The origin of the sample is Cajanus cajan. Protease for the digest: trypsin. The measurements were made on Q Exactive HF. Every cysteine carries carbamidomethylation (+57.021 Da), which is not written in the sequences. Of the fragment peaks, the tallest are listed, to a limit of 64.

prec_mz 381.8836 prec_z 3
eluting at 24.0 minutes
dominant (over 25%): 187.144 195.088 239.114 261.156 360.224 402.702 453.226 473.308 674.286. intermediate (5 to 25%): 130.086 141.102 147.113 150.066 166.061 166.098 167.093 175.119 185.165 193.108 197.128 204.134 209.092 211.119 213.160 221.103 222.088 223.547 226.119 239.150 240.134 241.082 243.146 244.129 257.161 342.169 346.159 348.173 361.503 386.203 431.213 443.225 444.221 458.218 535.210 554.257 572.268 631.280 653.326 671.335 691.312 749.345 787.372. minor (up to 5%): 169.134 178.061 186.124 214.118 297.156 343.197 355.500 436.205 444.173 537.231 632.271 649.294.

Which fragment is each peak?
147.113 -> y1 +K, 261.156 -> y2 +N, 360.224 -> y3 +V, 473.308 -> y4 +I, 257.161 -> b2 +KQ, 386.203 -> b3 +E, 572.268 -> b5 +EG, 671.335 -> b6 +V, 130.086 -> y1-NH3, 243.146 -> y2-H2O, 244.129 -> y2-NH3, 343.197 -> y3-NH3, 239.150 -> b2-H2O, 240.134 -> b2-NH3, 554.257 -> b5-H2O, 653.326 -> b6-H2O, 444.173 -> QEEG internal

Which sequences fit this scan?
KQEEGVIVNK - 99%

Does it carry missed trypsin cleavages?
1, on the C-terminal side of K1.

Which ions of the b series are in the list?
b2, b3, b5 and b6.